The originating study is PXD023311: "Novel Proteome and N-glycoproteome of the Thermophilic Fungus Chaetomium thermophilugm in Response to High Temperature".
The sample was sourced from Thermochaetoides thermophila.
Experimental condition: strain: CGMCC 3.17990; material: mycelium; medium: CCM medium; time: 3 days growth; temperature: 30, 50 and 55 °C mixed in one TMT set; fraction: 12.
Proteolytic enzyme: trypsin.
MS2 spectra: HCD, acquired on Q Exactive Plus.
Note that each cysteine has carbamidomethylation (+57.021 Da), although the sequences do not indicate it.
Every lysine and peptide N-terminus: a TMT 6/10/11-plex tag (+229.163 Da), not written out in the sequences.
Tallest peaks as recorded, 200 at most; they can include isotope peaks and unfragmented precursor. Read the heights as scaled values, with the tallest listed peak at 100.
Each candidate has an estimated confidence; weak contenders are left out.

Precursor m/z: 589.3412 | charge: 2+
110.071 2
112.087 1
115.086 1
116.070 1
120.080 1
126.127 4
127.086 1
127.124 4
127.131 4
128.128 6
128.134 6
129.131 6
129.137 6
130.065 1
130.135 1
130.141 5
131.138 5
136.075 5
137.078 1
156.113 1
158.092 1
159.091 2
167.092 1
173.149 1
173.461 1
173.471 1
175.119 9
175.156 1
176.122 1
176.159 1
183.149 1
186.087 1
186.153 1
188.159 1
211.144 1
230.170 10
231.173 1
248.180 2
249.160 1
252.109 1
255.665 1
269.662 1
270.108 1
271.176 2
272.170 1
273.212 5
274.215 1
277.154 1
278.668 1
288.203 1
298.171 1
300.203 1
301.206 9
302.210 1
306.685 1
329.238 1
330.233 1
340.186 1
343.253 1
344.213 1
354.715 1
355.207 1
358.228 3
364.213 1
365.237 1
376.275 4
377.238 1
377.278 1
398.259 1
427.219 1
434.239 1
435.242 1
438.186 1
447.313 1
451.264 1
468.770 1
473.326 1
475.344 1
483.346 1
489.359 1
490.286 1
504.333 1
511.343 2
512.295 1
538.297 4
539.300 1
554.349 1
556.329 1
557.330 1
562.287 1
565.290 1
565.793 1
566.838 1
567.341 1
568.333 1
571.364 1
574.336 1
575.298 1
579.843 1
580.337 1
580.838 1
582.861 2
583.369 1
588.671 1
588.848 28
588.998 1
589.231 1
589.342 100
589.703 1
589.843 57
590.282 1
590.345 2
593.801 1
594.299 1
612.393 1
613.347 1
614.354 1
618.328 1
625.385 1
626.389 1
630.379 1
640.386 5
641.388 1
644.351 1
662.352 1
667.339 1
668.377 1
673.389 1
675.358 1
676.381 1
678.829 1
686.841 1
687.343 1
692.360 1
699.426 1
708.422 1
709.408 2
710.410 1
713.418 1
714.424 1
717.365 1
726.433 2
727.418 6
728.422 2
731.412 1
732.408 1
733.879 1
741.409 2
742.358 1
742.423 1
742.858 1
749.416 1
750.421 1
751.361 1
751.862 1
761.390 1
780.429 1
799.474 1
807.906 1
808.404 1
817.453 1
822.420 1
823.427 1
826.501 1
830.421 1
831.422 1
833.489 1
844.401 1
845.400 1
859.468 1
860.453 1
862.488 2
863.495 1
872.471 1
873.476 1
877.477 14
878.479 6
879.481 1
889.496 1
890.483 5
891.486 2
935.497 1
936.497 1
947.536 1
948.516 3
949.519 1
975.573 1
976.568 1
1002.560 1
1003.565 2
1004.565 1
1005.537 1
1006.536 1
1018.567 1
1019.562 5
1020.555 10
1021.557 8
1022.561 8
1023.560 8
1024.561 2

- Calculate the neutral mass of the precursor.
  1176.668 Da = 2 × (m/z − 1.00728).

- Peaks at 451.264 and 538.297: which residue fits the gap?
  The observed gap, 87.033, agrees with the residue mass of serine (S), 87.032.

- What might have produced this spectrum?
  APLESYLR, very strong, 99%

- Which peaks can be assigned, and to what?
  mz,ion
112.087,immonium R-NH3
126.127,tag reporter
127.124,tag reporter
127.131,tag reporter
128.128,tag reporter
128.134,tag reporter
129.131,tag reporter
129.137,tag reporter
130.135,tag reporter
130.141,tag reporter
131.138,tag reporter
136.075,immonium Y
137.078,immonium Y 13C
158.092,y1-NH3
175.119,y1
176.122,y1 13C
183.149,int PL-CO
211.144,int PL
230.170,whole tag
231.173,whole tag 13C
249.160,int YL-CO
271.176,y2-NH3
273.212,a1
274.215,a1 13C
277.154,int YL
288.203,y2
301.206,b1
302.210,b1 13C
340.186,int PLE
398.259,b2
427.219,int PLES
434.239,y3-NH3
435.242,y3-NH3 13C
451.264,y3
483.346,a3
511.343,b3
538.297,y4
539.300,y4 13C
580.337,precursor-H2O^2
580.838,precursor-H2O^2 13C
589.342,precursor^2
589.843,precursor^2 13C
590.282,int PLESY
590.345,precursor^2 13C2
612.393,a4
640.386,b4
641.388,b4 13C
667.339,y5
699.426,a5
709.408,b5-H2O
710.410,b5-H2O 13C
727.418,b5
728.422,b5 13C
780.429,y6
859.468,y7-H2O
860.453,y7-NH3
862.488,a6
863.495,a6 13C
872.471,b6-H2O
873.476,b6-H2O 13C
877.477,y7
878.479,y7 13C
879.481,y7 13C2
890.483,b6
891.486,b6 13C
975.573,a7
976.568,a7 13C
1003.565,b7
1004.565,b7 13C
Probably mixed in: GGPLATYLR, 2+, precursor 588.85. Ions: b2 344.213, b4 554.349, b5 625.385, b6 726.433, y7 833.489, b7 889.496